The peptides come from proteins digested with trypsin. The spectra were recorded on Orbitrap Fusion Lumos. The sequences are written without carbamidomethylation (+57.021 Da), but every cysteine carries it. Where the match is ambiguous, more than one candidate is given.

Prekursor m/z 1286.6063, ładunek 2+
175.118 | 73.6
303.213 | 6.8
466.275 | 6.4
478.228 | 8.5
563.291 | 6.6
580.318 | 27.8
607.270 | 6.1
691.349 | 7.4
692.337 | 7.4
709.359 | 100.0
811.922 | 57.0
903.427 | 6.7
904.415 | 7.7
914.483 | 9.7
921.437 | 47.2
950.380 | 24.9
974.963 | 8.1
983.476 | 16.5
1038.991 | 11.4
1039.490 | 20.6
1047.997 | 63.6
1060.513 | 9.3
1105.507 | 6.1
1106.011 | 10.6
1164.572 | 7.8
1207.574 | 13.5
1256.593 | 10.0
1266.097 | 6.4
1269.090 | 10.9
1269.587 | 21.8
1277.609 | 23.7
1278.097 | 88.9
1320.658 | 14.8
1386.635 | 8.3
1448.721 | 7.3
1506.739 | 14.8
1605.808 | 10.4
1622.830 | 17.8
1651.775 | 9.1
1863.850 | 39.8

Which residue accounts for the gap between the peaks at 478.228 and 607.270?
The gap is 129.042, which matches glutamate (E), residue mass 129.043.

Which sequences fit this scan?
  AYKDENNDVWLFRPDENYKR: almost certain, 99%

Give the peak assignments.
y(1) = 175.118, y(2) = 303.213, y(3) = 466.275, y(4) = 580.318, y(5) = 709.359, y(7) = 921.437, y(12) = 1622.830, y(12)^2 = 811.922, y(15)^2 = 983.476, y(16)^2 = 1047.997, y(17)^2 = 1105.507, b(4) = 478.228, b(5) = 607.270, b(8) = 950.380, b(13) = 1651.775, b(15) = 1863.850, y(4)-NH3 = 563.291, y(5)-H2O = 691.349, y(5)-NH3 = 692.337, y(7)-H2O = 903.427, y(7)-NH3 = 904.415, y(8)-NH3 = 1060.513, y(9)-NH3 = 1207.574, y(10)-NH3 = 1320.658, y(11)-NH3 = 1506.739, y(12)-NH3 = 1605.808, y(15)-NH3^2 = 974.963, y(16)-H2O^2 = 1038.991, y(16)-NH3^2 = 1039.490, precursor-H2O^2 = 1277.609, precursor-NH3^2 = 1278.097, y(17)^2 isotope = 1106.011

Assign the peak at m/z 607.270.
At m/z 607.270: b(5), corresponding to the first 5 residues (AYKDE), charge 1+.

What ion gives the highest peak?
The peak at m/z 709.359 belongs to y(5), i.e. the last 5 residues (ENYKR), charge 1+.

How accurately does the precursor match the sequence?
Calculated m/z 1286.6144 implies an error of -6.3 ppm.